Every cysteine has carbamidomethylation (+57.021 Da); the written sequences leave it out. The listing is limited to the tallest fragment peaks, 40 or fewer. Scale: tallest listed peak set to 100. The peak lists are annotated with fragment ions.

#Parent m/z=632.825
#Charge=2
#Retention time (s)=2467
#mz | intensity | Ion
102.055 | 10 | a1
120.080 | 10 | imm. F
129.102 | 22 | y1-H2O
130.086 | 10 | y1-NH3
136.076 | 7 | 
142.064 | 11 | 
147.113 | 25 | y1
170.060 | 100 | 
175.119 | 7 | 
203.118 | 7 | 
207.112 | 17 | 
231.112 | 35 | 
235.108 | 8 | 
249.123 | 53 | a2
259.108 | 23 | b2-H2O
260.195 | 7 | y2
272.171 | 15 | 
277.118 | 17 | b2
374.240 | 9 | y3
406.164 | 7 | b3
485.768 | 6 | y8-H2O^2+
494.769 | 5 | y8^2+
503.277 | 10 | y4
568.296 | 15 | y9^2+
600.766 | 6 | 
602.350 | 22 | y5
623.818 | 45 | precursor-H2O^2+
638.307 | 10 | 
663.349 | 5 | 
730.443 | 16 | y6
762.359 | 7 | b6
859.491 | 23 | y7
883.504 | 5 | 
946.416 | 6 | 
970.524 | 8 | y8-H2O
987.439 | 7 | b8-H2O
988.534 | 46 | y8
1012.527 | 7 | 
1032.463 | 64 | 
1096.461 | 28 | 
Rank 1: (ac)-SFEEKVENLK
Match probability: 99%
Modified residues: acetylation on the N-terminus
Backbone bonds with an ion: 9 of 9
Measured neutral mass: 1263.635 Da
Stretches of unproven order: none

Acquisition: The biological material was derived from Homo sapiens. The proteins were cleaved with trypsin. How were the ions fragmented? By HCD.